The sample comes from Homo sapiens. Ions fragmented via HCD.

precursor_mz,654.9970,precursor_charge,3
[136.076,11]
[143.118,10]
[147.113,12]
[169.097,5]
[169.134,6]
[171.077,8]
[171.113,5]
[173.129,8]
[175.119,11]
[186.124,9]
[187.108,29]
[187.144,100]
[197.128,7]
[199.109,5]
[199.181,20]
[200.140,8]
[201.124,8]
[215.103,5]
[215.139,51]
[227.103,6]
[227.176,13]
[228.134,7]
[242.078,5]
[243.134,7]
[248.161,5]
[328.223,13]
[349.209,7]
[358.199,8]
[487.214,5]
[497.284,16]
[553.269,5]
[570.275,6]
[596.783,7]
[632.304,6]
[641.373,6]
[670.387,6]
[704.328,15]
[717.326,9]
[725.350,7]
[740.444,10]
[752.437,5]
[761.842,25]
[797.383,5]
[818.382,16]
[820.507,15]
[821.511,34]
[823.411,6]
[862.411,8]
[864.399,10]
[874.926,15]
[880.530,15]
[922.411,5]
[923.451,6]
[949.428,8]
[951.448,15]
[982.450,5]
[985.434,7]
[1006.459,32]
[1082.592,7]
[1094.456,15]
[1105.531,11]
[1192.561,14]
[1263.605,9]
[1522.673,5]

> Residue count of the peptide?
19 residues long.

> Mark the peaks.
147.11,y1
169.10,int(SV-H2O)
187.11,int(SV)
187.14,a2
197.13,b2-H2O
199.18,int(IL-CO)
215.14,b2
227.18,int(IL)
248.16,y2
328.22,b3
349.21,y3
553.27,y10++
596.78,y11++
632.30,y12++
704.33,y14++
725.35,y6
761.84,y15++
818.38,y16++
862.41,y7
874.93,y17++
949.43,y8
1006.46,y9
1105.53,y10
1192.56,y11
1263.61,y12
1522.67,y15

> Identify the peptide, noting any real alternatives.
TILLDGSASVGSHNFDTTK
Estimated probability: 99%

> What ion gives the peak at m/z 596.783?
Identity of m/z 596.783: y11++ - the last 11 residues (SVGSHNFDTTK), charge 2+.

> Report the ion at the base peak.
The ion observed at m/z 187.144 is a2. It represents the first 2 residues (TI), charge 1+, minus CO.

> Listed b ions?
b2 and b3.

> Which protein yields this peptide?
Collagen alpha-1(VI) chain (COL6A1, P12109), residues 831 to 849.